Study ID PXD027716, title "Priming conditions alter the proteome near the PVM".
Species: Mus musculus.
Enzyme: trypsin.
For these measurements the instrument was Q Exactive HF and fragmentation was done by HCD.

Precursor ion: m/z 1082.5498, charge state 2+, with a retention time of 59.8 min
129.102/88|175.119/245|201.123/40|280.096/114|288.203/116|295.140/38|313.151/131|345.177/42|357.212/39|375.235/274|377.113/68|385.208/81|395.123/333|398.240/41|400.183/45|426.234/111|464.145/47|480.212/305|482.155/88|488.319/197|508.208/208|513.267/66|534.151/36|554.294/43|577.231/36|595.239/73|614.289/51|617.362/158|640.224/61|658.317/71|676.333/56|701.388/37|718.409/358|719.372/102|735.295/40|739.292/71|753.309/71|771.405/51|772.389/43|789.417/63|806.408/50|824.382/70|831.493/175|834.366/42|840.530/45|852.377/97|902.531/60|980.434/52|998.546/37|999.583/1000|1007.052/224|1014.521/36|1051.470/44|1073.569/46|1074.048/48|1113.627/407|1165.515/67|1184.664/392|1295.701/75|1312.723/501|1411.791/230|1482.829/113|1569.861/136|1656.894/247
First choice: C[Trioxidation]KDISSAVQANPALTELSLR [probable]
PTMs: trioxidation on C1; Intensity explained: 81%; Bond coverage: 19 of 19; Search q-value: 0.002; Protein match: Ribonuclease inhibitor (Rnh1, Q91VI7); Location: 40-59; Organism: Mus musculus; Precursor neutral mass: 2163.085 Da; Stretches of unproven order: none
Fragment assignments: 999.583 [y9], 1312.723 [y12], 1113.627 [y10], 1184.664 [y11], 718.409 [y6], 395.123 [b3], 480.212 [a4], 375.235 [y3], 1656.894 [y16], 175.119 [y1], 1411.791 [y13], 1007.052 [y19(2+)], 508.208 [b4], 488.319 [y4], 831.493 [y7], 617.362 [y5], 1569.861 [y15], 288.203 [y2], 280.096 [b2], 1482.829 [y14], 852.377 [b8], 1295.701 [y12-NH3], 595.239 [b5], 753.309 [b7], 824.382 [a8], 377.113 [b3-H2O], 1165.515 [b11], 902.531 [y8], 980.434 [b9], 1051.470 [b10], 345.177 [internal SSAV], 834.366 [b8-H2O], 201.123 [internal IS], 735.295 [b7-H2O], 357.212 [internal KDI], 701.388 [y6-NH3], 998.546 [y19-NH3(2+)], 577.231 [b5-H2O]